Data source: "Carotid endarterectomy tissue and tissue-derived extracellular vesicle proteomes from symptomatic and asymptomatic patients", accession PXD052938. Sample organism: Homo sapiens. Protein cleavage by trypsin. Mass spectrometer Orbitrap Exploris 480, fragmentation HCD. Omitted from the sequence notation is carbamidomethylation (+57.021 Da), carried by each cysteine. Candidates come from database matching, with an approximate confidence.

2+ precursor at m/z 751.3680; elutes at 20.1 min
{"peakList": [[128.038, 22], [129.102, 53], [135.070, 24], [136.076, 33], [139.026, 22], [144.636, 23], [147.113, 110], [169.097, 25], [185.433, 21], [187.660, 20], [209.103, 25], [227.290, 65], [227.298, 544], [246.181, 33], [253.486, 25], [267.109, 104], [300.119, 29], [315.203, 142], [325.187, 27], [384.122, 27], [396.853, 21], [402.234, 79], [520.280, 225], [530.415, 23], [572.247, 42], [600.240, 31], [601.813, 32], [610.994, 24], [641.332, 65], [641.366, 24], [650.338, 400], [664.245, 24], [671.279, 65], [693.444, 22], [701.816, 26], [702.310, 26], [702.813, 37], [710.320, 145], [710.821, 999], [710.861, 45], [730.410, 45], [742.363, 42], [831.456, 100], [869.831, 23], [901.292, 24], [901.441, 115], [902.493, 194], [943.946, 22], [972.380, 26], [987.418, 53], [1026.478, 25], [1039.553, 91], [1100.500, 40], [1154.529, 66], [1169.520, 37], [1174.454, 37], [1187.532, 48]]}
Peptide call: SDPYHATSGALSPAK
Confidence: 99%
Mods: none; Theoretical neutral mass: 1500.7209 Da; Explained intensity: 41%; Bond coverage: 10 of 14; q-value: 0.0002; From protein: Gap junction alpha-1 protein (GJA1, P17302); Precursor neutral mass: 1500.721 Da; Order not shown by the fragments: S1-D2, S8-A10, P13-A14
Peak annotations: 650.338 y13 2+; 520.280 y11 2+; 902.493 y10; 315.203 y3; 147.113 y1; 831.456 y9; 1039.553 y11; 402.234 y4; 641.332 y13-H2O 2+; 671.279 b6; 987.418 b10; 129.102 y1-H2O; 1187.532 b12; 730.410 y8; 742.363 prec-H2O 2+; 572.247 a5; 1100.500 b11; 1169.520 b12-H2O; 136.076 immonium Y; 601.813 y12 2+; 600.240 b5; 300.119 b3